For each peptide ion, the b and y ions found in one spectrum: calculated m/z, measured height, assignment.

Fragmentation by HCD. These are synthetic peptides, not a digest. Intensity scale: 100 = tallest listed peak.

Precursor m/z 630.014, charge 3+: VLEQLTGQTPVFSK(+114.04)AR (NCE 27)
<pre>
175.119;4 y1+
213.160;31 b2+
246.156;7 y2+
288.167;1 y4++
342.202;8 b3+
361.701;8 y5++
459.761;69 y7++
470.261;10 b4+
488.294;9 y3+
510.285;14 y8++
575.326;35 y4+
583.345;11 b5+
602.825;5 y10++
653.349;15 y11++
684.393;8 b6+
709.891;10 y12++
722.394;80 y5+
741.414;3 b7+
773.920;6 y13++
821.463;19 y6+
838.442;10 y14++
869.473;10 b8+
894.984;2 y15++
918.516;100 y7+
970.520;11 b9+
1019.563;16 y8+
1147.622;2 y9+
1166.642;1 b11+
1204.643;6 y10+
1305.691;6 y11+
1418.775;2 y12+
</pre>

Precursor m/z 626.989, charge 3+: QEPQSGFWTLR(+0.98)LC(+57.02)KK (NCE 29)
<pre>
147.113;4 y1+
258.108;30 b2+
275.208;2 y2+
435.238;10 y3+
460.273;3 y7++
548.323;24 y4+
553.313;7 y8++
627.273;18 b6+
655.358;7 y10++
698.874;34 y11++
705.408;9 y5+
762.903;11 y12++
811.430;100 y13++
818.492;6 y6+
866.927;2 b14++
919.539;14 y7+
1105.619;5 y8+
1396.741;6 y11+
</pre>

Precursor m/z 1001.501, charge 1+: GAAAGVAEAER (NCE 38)
<pre>
129.066;28 b2+
175.119;61 y1+
200.103;56 b3+
271.140;15 b4+
304.162;10 y2+
328.162;51 b5+
375.199;100 y3+
427.230;63 b6+
504.241;12 y4+
575.278;34 y5+
627.310;21 b8+
674.347;4 y6+
731.368;7 y7+
802.405;17 y8+
873.442;11 y9+
944.480;6 y10+
</pre>

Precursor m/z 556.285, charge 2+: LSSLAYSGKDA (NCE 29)
<pre>
201.123;82 b2+
205.082;5 y2+
288.155;35 b3+
390.198;23 y4+
477.230;60 y5+
640.294;97 y6+
711.331;100 y7+
824.415;28 y8+
911.447;58 y9+
998.479;50 y10+
</pre>

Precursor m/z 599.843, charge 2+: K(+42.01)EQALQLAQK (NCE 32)
<pre>
147.113;27 y1+
275.171;25 y2+
300.155;84 b2+
346.208;47 y3+
370.701;5 b6++
427.243;3 b7++
428.214;45 b3+
459.293;41 y4+
499.251;23 b4+
587.351;35 y5+
612.335;15 b5+
700.435;54 y6+
740.394;13 b6+
771.472;73 y7+
853.478;8 b7+
899.531;100 y8+
924.515;4 b8+
1028.573;42 y9+
</pre>

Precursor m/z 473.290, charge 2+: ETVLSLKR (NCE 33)
<pre>
175.119;30 y1+
231.098;17 b2+
252.169;6 y4++
303.214;11 y2+
308.711;20 y5++
330.166;6 b3+
358.245;15 y6++
408.769;8 y7++
416.298;18 y3+
503.330;100 y4+
616.414;88 y5+
715.482;38 y6+
816.530;4 y7+
</pre>